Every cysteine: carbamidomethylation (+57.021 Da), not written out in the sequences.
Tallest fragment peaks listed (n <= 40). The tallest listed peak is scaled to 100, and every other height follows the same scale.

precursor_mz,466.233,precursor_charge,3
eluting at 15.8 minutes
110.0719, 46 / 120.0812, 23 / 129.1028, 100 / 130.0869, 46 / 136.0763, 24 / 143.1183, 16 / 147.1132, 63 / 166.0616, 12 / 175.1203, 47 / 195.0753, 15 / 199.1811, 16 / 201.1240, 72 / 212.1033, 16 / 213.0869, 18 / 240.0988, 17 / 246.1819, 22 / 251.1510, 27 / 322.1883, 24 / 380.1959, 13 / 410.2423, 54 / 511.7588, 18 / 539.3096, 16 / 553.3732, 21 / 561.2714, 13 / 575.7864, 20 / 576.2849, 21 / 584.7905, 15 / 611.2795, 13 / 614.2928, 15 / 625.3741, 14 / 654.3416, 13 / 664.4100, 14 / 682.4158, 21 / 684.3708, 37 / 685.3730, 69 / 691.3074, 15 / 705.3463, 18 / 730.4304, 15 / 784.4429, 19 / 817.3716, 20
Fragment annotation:
y1 +R: 175.1203
y4 +HLN: 539.3096
y5 +D: 654.3416
y9++: 584.7905
y8-NH3++: 511.7588
y9-H2O++: 575.7864
y9-NH3++: 576.2849
a2: 201.1240
imm. H: 110.0719
Putative peptide: DLEQEKDHLNR - 90%
PTMs: none | Calculated mass: 1395.6743 Da | Intensity explained: 25% | Bonds covered: 4 of 10 | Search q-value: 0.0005 | From protein: Protein Daple (CCDC88C, Q9P219) | Organism: Homo sapiens | Order taken from the database: D1-L2, E3-K6, H8-N10

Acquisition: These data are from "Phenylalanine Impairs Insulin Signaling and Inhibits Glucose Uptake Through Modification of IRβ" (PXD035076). Species: Homo sapiens. The sample: strain: HepG2; material: cells; genotype: ectopic expression of FLAG-tagged insulin receptor; extract: anti-FLAG immunoprecipitation of insulin receptor, on-bead trypsin digest. The enzyme used for digestion was trypsin. Spectra were acquired by HCD fragmentation; the instrument was Orbitrap Fusion Lumos.